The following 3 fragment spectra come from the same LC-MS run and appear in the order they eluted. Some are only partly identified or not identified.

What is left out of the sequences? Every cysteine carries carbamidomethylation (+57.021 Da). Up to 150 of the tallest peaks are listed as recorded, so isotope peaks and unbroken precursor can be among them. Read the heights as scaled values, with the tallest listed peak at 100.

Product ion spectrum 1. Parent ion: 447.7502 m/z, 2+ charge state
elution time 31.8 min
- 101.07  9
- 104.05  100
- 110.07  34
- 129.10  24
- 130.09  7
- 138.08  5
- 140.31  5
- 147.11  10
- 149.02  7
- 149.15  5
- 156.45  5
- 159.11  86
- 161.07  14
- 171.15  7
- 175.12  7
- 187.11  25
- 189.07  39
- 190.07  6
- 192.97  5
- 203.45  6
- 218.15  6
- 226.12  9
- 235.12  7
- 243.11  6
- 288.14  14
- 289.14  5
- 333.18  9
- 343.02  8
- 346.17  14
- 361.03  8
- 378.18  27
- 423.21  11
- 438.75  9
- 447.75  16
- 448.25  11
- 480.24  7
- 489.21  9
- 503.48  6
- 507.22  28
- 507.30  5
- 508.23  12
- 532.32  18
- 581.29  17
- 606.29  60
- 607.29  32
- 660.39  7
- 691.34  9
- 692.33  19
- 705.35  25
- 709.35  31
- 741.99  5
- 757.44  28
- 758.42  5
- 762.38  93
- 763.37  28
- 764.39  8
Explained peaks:
| m/z | ion |
|---|---|
| 175.12 | y1 +R |
| 532.32 | y4 +PFL |
| 660.39 | y5 +Q |
| 757.44 | y6 +P |
| 235.12 | b2 +HP |
| 438.75 | prec-H2O++ |
| 447.75 | prec++ |
| 101.07 | Q immonium |
| 110.07 | H immonium |
| 448.25 | prec++ M+1 |
Leading candidate: HPQPFLR (prob. 70%); alternatively other (prob. 30%)
Precursor neutral mass: 893.486 Da
Likely also present: MGVVECAK (2+, m/z 447.21): y1 147.11, b2 189.07, y2 218.15, b3 288.14, y3 378.18, y4 507.22, y5 606.29, y7 762.38

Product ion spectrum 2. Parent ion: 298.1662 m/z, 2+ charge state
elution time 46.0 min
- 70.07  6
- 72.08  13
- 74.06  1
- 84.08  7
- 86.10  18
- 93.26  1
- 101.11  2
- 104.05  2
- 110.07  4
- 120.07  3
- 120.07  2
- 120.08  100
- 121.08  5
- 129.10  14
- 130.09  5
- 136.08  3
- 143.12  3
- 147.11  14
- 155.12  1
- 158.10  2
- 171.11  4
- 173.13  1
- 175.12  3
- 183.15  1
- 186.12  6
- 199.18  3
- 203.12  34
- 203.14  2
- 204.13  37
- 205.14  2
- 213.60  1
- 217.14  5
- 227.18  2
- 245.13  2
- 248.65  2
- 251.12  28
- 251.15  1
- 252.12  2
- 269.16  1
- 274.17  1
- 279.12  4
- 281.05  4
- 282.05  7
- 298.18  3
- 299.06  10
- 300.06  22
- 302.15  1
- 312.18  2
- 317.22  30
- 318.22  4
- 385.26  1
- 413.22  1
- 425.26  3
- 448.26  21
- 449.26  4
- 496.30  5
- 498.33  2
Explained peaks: none made
Leading candidate: no confident match
Precursor neutral mass: 594.318 Da

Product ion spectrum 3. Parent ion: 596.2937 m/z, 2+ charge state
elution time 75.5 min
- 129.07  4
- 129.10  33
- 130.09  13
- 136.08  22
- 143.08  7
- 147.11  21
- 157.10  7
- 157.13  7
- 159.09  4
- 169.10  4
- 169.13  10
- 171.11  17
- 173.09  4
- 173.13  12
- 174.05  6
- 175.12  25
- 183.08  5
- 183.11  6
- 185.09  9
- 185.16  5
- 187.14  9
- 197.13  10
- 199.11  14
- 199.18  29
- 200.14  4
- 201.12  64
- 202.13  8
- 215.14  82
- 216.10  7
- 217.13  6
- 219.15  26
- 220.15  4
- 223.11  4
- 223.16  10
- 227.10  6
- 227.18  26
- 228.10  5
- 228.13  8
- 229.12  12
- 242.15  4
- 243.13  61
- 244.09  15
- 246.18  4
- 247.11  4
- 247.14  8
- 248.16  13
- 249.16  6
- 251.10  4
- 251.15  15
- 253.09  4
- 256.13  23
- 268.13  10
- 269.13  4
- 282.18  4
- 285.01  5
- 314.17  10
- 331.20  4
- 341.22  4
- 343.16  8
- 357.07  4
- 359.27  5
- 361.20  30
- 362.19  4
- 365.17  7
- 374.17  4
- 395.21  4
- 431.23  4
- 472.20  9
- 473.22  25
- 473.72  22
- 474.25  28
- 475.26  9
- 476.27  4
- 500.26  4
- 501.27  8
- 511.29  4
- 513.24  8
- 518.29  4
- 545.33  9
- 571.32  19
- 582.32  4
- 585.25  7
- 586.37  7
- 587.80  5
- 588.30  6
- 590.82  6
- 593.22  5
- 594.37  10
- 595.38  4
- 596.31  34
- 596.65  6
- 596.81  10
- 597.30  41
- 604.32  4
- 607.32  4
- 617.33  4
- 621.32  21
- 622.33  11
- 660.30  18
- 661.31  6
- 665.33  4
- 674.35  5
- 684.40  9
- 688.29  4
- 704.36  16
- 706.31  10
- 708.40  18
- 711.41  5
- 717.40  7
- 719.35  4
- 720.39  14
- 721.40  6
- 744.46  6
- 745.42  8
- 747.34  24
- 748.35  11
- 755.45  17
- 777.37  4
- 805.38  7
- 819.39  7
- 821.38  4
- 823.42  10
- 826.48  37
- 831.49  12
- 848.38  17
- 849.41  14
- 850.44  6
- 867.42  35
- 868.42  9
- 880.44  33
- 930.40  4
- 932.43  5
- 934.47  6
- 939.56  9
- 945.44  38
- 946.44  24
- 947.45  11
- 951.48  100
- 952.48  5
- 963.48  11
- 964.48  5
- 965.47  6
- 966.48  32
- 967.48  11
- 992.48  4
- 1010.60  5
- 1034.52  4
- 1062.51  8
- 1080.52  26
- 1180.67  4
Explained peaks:
| m/z | ion |
|---|---|
| 175.12 | y1 +R |
| 361.20 | y2 +W |
| 660.30 | y5 +PSD |
| 747.34 | y6 +S |
| 374.17 | y6++ |
| 848.38 | y7 +T |
| 945.44 | y8 +P |
| 473.22 | y8++ |
| 247.14 | b2 +VF |
| 365.17 | y6-H2O++ |
| 219.15 | a2 |
| 159.09 | W immonium |
| 220.15 | a2 M+1 |
| 473.72 | y8++ M+1 |
| 661.31 | y5 M+1 |
| 946.44 | y8 M+1 |
| 947.45 | y8 M+2 |
Leading candidate: VFPTSPSDWR (prob. 85%); alternatively other (prob. 15%)
PTMs: none | Explained intensity: 16% | Cleavages seen: 6 of 9 | Precursor neutral mass: 1190.573 Da

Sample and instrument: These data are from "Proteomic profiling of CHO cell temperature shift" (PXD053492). organism=Cricetulus griseus. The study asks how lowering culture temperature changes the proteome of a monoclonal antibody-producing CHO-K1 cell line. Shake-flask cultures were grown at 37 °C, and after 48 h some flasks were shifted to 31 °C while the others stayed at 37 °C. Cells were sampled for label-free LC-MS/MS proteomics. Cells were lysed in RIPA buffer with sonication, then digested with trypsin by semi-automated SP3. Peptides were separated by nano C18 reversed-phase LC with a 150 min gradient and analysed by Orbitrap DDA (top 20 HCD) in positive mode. Recorded for this sample: strain: CHO-K1 (monoclonal antibody producing); material: cells; medium: SFM-II; treatment: temperature shift to 31 °C. Proteins were cut into peptides with trypsin. Tandem mass spectra were obtained on Orbitrap Eclipse by means of HCD fragmentation.